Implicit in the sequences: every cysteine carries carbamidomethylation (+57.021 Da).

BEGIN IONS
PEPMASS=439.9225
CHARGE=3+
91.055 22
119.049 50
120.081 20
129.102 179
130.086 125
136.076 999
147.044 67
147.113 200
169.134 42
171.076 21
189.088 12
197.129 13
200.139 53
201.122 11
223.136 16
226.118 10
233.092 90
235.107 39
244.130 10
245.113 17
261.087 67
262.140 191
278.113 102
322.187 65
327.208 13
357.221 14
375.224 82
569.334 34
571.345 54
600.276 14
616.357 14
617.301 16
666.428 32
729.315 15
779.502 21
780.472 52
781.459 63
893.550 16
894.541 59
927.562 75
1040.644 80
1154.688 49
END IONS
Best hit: YNISRLPVIDK
Posterior probability: 0.99
Mods: none | Precursor mass error: +0.3 ppm | Matched intensity: 76% | Cleavages seen: 7 of 10 | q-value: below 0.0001 | Protein: Putative inosine-5'-monophosphate dehydrogenase (NVIE_023640, A0A060HJ75) | Position in protein: 124-134 | Species: Nitrososphaera viennensis
Annotation:
Y immonium	136.076
y1	147.113
y2	262.140
y1-H2O	129.102
y1-NH3	130.086
b2	278.113
y3	375.224
y9	1040.644
y8	927.562
b2-NH3	261.087
y5	571.345
y10	1154.688
internal PV-CO	169.134
y10-NH3(2+)	569.334
y2-NH3	245.113
b5-NH3	617.301
internal ISR	357.221
internal PV	197.129
internal IS	201.122
y2-H2O	244.130

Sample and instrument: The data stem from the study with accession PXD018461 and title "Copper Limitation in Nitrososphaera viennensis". Taxon: Nitrososphaera viennensis EN76. The proteins had been digested by trypsin. The instrument in this experiment was Q Exactive Plus. Fragments with a clear isotope pattern were recalculated as singly charged ions.